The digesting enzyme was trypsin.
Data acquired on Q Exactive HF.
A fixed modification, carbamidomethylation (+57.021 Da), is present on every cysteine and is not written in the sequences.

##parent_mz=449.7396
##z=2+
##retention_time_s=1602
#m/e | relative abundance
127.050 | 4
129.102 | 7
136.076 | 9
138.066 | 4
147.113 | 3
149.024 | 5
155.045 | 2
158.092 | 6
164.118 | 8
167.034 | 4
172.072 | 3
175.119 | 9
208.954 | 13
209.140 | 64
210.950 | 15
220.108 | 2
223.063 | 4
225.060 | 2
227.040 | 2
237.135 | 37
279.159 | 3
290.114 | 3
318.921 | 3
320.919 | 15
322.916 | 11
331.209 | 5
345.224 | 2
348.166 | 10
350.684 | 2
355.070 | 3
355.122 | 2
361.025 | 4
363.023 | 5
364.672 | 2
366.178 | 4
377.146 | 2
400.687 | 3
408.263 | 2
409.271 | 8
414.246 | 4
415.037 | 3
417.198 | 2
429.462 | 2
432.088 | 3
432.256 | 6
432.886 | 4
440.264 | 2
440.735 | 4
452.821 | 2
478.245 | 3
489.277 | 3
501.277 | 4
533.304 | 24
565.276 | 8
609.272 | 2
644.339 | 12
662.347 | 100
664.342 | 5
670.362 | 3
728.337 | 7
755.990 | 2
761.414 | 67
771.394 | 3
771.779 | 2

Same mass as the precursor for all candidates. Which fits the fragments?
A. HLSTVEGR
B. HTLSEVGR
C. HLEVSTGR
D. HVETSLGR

D.

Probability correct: 99%
Fragment assignments: {"y1-NH3": 158.092, "y1": 175.119, "a2": 209.140, "b2": 237.135, "y3": 345.224, "b3-H2O": 348.166, "b3": 366.178, "y4-H2O": 414.246, "internal VETS": 417.198, "y4": 432.256, "prec-H2O^2": 440.735, "y5": 533.304, "y6-H2O": 644.339, "y6": 662.347, "y7": 761.414}